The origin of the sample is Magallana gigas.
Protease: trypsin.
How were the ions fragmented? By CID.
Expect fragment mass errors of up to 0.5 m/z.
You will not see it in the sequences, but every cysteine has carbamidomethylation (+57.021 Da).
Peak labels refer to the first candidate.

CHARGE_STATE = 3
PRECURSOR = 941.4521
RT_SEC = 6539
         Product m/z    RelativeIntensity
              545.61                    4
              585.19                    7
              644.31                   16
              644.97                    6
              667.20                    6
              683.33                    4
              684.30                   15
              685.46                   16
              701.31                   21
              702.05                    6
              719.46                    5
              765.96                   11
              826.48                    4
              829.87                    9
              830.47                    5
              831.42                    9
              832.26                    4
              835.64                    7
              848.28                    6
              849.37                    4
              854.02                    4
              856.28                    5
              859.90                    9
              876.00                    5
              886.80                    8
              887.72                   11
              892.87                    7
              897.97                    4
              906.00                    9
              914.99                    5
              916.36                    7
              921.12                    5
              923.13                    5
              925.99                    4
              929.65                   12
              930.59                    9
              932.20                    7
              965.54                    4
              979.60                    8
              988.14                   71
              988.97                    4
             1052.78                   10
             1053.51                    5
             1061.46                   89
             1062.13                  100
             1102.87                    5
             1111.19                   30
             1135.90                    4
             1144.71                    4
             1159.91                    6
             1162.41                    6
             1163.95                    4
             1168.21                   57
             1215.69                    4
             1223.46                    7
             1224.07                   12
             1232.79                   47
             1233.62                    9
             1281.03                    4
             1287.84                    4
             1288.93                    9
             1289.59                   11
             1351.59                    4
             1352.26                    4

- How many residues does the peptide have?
  24 amino acid residues.

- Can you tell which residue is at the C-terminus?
  That is arginine (R).

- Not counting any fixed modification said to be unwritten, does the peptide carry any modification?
  No reportable modification.

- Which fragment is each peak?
  585.19: b5-NH3 | 644.31: y11++ | 683.33: b6-H2O | 684.30: b6-NH3 | 685.46: y6 | 701.31: b6 or y12++ | 765.96: y13++ | 829.87: y14++ | 831.42: b7-NH3 | 832.26: b7-NH3 isotope | 848.28: b7 | 849.37: b7 isotope | 859.90: y22+++ | 887.72: y15++ | 988.14: y17++ | 1052.78: y18-H2O++ | 1061.46: y18++ | 1111.19: y19++ | 1168.21: y20++ | 1232.79: y21++ | 1287.84: y11 | 1289.59: y22++

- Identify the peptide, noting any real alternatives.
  {"MNIENVFSNDQENPTFEKPVINSR": "99%"}

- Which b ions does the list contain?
  b7.

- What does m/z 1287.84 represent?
  At m/z 1287.84: y11, corresponding to the last 11 residues (PTFEKPVINSR), charge 1+.